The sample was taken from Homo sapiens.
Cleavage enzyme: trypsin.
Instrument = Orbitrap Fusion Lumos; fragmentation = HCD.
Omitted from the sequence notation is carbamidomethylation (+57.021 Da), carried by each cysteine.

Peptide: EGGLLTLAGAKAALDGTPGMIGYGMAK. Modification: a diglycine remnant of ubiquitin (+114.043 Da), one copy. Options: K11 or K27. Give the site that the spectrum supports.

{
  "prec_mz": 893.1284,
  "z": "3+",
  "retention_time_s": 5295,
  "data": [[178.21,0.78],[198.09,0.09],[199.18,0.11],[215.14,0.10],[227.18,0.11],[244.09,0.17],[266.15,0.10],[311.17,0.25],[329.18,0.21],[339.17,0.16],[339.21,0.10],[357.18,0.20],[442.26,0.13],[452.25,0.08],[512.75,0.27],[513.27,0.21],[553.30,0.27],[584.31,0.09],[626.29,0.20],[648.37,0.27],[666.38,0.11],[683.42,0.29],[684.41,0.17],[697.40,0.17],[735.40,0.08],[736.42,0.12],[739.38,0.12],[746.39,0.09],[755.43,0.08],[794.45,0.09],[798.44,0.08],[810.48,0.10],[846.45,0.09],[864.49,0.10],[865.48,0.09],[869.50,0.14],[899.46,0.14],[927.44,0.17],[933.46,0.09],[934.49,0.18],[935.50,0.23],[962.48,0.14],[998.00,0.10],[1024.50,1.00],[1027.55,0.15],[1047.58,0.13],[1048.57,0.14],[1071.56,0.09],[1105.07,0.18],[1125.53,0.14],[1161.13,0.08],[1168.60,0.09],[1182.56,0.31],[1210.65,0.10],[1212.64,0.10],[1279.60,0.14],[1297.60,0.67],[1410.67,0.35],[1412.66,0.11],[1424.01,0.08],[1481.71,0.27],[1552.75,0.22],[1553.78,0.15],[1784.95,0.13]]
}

Agreement with y10 at 1024.50, y13 at 1297.60 and y14 at 1410.67 is found for K11 but not for K27. The modification is assigned to K11: EGGLLTLAGAK(gg)AALDGTPGMIGYGMAK.

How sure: 0.99
Fragment matches:
626.29 y6
739.38 y7
927.44 y9
1024.50 y10
512.75 y10^2
1125.53 y11
1182.56 y12
1297.60 y13
1410.67 y14
1481.71 y15
1552.75 y16
933.46 y18^2
244.09 b3
357.18 b4
755.43 b8
339.17 b4-H2O
452.25 b5-H2O
553.30 b6-H2O
666.38 b7-H2O
865.48 b10-H2O
329.18 a4
199.18 LL-CO internal
215.14 LT internal
227.18 LL internal